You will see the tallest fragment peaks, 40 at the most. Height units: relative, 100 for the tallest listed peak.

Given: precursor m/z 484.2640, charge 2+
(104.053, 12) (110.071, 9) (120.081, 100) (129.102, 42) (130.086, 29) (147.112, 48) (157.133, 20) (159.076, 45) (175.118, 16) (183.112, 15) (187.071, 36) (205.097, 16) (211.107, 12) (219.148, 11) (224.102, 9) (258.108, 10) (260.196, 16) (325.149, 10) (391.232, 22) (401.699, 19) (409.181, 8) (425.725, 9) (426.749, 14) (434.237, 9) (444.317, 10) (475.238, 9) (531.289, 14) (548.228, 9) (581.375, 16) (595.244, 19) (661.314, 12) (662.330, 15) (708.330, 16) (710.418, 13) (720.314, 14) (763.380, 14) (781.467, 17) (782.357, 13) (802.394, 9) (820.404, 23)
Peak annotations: y1 +K at 147.112; y2 +L at 260.196; y4 +AI at 444.317; y5 +H at 581.375; y6 +E at 710.418; y7²⁺ +A at 391.232; y8²⁺ +A at 426.749; b2 +DA at 187.071; b3 +A at 258.108; b6 +EHA at 595.244; b7 +I at 708.330; y1-H2O at 129.102; y1-NH3 at 130.086; a2 at 159.076; internal-AAEH at 409.181; immonium H at 110.071
Match: DAAEHAILK
Probability correct: 0.99
PTMs: none
Theoretical neutral mass: 966.5134 Da
Error: +0.0 ppm
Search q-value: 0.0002
Measured neutral mass: 966.513 Da

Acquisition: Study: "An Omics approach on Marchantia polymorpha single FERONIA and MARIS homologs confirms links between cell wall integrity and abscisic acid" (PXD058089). Biological source: Marchantia polymorpha. Experimental condition: run type: fraction series; material: thallus with rhizoids; pooled conditions: Tak-1, Tak-2, Mpfer-1, Mpmri-1; extract: strong cation exchange fractionation; fraction: SCX fraction 6. Protease: trypsin. Fragmentation was carried out by HCD, with Q Exactive Plus as the instrument.